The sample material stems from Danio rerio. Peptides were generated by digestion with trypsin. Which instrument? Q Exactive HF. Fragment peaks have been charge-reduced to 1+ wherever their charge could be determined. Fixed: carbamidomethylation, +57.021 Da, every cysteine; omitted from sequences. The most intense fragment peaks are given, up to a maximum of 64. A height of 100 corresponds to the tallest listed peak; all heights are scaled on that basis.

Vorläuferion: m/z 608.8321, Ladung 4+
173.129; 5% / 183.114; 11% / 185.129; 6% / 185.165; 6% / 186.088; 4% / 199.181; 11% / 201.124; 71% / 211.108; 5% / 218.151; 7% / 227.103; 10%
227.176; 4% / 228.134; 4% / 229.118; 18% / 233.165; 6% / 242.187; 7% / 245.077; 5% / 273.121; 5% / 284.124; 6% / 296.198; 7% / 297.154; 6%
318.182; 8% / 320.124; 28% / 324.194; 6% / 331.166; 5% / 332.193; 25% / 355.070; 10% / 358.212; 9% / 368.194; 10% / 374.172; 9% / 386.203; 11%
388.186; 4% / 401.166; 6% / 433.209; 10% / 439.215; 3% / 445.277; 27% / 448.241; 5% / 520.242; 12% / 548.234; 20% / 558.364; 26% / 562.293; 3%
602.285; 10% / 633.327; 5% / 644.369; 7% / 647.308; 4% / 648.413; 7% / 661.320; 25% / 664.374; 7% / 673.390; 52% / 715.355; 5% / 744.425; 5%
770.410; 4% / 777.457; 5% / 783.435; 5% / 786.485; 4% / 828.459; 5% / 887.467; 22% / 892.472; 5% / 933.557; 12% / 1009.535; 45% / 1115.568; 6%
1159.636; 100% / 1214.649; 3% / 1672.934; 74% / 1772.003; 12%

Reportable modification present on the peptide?
No modification to report.

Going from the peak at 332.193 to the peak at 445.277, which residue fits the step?
For a gap of 113.084, the match is leucine or isoleucine (L/I), with residue mass 113.084.

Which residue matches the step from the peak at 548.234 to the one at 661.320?
With a residue mass of 113.084, leucine or isoleucine (L/I) matches the gap of 113.086.

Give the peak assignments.
218.15 y2; 332.19 y3; 445.28 y4; 558.36 y5; 673.39 y6; 786.49 y7; 933.56 y8; 1159.64 y10; 644.37 y11++; 744.43 y13++; 1672.93 y16; 1772.00 y17; 229.12 b2; 401.17 b4; 548.23 b5; 661.32 b6; 828.46 y16-NH3++; 211.11 b2-H2O; 201.12 a2; 520.24 a5; 633.33 a6; 186.09 internal NA; 199.18 internal II-CO; 227.10 internal PE; 227.18 internal II; 228.13 internal IN; 242.19 internal LK; 273.12 internal GGAS; 318.18 internal GFL; 320.12 internal DGF; 374.17 internal PEF; 433.21 internal LDGF; 602.29 internal PEFID

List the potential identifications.
DLDGFLVGGASLKPEFIDIINAK, probability 0.99

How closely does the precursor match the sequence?
Expected m/z 608.8322; deviation -0.2 ppm.

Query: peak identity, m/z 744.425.
m/z 744.425 represents y13++, namely the last 13 residues (SLKPEFIDIINAK), charge 2+.

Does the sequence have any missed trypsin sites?
No missed sites.

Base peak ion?
Ion y10 is the peak at m/z 1159.636: the last 10 residues (PEFIDIINAK), charge 1+.